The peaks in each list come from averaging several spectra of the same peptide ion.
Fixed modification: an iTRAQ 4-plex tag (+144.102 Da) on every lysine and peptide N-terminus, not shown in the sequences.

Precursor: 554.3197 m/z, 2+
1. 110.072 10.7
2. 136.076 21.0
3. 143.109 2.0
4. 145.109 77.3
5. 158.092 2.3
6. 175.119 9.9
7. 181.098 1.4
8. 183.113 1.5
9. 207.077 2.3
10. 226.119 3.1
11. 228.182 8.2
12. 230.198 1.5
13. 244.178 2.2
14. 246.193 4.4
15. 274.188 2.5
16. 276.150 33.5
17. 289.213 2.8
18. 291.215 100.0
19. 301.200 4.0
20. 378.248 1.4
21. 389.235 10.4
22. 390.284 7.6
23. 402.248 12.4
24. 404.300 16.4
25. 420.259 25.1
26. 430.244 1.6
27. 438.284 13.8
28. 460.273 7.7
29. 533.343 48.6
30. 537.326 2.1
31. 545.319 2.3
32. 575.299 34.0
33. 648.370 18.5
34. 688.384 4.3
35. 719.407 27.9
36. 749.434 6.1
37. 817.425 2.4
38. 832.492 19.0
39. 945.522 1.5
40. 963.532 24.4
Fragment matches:
291.22,y1 +K
420.26,y2 +E
533.34,y3 +L
648.37,y4 +D
719.41,y5 +A
832.49,y6 +I
276.15,b1 +M
389.24,b2 +I
460.27,b3 +A
575.30,b4 +D
688.38,b5 +L
817.43,b6 +E
274.19,y1-17
402.25,y2-18
545.32,precursor-18^2
145.11,whole tag
Rank 1: MIADLEK
Estimated confidence: 0.99
Chemical formula: C43[13C]6H86N10[15N]2O14S; Bonds covered: 6 of 6; Stretches of unproven order: none

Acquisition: Species: Plasmodium falciparum. Ions fragmented via HCD.